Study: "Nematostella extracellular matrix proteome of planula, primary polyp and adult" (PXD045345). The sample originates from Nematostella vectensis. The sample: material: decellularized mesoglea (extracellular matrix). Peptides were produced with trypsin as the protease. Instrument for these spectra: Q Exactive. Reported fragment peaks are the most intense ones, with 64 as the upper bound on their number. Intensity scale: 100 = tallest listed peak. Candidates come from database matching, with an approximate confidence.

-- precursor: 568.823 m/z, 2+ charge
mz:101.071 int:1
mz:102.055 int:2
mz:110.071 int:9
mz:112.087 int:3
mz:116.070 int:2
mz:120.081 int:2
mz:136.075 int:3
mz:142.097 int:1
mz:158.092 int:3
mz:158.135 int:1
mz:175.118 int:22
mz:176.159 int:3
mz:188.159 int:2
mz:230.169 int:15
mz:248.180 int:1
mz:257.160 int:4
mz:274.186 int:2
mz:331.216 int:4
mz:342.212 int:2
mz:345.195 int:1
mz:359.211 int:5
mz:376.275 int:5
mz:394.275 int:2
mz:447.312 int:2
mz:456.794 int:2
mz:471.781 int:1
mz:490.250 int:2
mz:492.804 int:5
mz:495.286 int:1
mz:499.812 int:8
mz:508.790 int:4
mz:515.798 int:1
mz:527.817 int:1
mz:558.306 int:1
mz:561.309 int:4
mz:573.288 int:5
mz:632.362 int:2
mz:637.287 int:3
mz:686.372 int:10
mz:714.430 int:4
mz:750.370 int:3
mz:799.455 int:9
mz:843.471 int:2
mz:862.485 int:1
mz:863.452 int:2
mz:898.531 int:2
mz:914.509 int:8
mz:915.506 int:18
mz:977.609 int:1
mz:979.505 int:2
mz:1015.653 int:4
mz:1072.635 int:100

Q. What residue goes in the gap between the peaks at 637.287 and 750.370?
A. The gap comes to 113.083. The residue that fits is leucine or isoleucine (L/I), residue mass 113.084.

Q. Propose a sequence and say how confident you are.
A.
#1 (+229.16)-EMM(+15.99)IIVR (prob. 95%)

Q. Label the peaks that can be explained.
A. 102.055 -> Imm-E; 112.087 -> Imm-R-NH3; 158.092 -> y1-NH3; 175.118 -> y1; 230.169 -> intact tag; 257.160 -> y2-NH3; 274.186 -> y2; 331.216 -> a1; 359.211 -> b1; 490.250 -> b2; 573.288 -> b3-CH4SO; 637.287 -> b3; 686.372 -> b4-CH4SO; 714.430 -> y6-CH4SO; 750.370 -> b4; 799.455 -> b5-CH4SO; 863.452 -> b5

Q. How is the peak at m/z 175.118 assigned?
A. The annotation at m/z 175.118 is y1, which stands for the last residue (R), charge 1+.

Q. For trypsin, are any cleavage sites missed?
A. No missed cleavages.